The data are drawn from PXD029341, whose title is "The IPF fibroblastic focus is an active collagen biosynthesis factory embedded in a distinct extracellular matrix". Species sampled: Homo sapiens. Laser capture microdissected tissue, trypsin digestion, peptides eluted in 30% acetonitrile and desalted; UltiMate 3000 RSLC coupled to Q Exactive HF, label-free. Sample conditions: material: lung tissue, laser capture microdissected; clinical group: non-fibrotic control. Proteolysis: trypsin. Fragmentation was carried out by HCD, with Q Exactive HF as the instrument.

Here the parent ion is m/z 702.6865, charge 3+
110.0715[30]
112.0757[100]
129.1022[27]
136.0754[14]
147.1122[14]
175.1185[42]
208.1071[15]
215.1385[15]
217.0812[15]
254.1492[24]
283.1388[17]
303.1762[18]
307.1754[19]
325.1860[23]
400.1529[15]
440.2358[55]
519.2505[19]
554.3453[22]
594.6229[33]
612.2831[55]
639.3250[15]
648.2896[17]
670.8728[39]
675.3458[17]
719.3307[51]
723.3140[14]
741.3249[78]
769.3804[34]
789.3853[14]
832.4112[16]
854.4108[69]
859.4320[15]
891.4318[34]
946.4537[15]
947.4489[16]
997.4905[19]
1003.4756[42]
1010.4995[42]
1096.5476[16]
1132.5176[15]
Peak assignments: 741.3249: y7, 854.4108: y8, 440.2358: y4, 612.2831: y6, 175.1185: y1, 1010.4995: y9, 891.4318: y16²⁺, 594.6229: y16³⁺, 110.0715: imm. H, 325.1860: b3, 307.1754: b3-H2O, 303.1762: y3, 1096.5476: b10, 208.1071: b2-H2O, 215.1385: int TL, 723.3140: y7-H2O
Call: QPVP(ox)GQQMTLK(fo)IEGDHGAR (prob. 0.30); QPVPGQQM(ox)TLK(fo)IEGDHGAR (prob. 0.10)
Observed mass: 2105.038 Da